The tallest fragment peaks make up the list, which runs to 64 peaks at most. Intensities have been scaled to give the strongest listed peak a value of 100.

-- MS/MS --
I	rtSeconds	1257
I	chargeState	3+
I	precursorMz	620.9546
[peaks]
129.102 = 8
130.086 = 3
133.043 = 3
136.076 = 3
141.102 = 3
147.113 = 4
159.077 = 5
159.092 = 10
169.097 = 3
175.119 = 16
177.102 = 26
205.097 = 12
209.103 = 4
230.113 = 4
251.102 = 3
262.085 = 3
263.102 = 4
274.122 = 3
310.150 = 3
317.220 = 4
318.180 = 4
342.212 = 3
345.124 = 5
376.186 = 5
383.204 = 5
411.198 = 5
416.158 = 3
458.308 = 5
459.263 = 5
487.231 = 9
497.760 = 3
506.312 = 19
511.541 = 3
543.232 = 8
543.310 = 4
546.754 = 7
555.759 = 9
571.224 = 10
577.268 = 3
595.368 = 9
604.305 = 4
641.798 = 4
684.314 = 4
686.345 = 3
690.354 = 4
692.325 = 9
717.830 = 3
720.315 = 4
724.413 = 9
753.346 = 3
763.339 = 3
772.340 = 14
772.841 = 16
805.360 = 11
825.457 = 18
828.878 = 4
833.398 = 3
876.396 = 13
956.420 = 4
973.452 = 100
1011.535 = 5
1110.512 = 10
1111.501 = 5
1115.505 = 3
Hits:
  GFIC(cam)TTAHPAGC(cam)EANVR (confidence 99%)
Chemical formula: C77H121N25O25S2
Precursor mass error: +0.7 ppm
Bond coverage: 10 of 16
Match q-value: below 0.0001
Precursor neutral mass: 1859.842 Da
Interpreted peaks:
C(cam) immonium: 133.043
internal PA-CO: 141.102
internal PA: 169.097
y(1): 175.119
a(2): 177.102
b(2): 205.097
internal AH: 209.103
internal C(cam)T: 262.085
internal IC(cam): 274.122
internal TAH: 310.150
b(3): 318.180
internal TTAH: 411.198
y(4): 459.263
y(9)++: 487.231
y(10)-H2O++: 546.754
y(10)++: 555.759
y(12)++: 641.798
y(13)++: 692.325
y(14)-H2O++: 763.339
y(14)++: 772.340
y(14)++ iso1: 772.841
y(7): 805.360
y(15)++: 828.878
y(8): 876.396
y(9)-NH3: 956.420
y(9): 973.452
y(10): 1110.512

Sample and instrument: Digestion protease: trypsin. The measurements used Q Exactive HF as the mass spectrometer and HCD for fragmentation.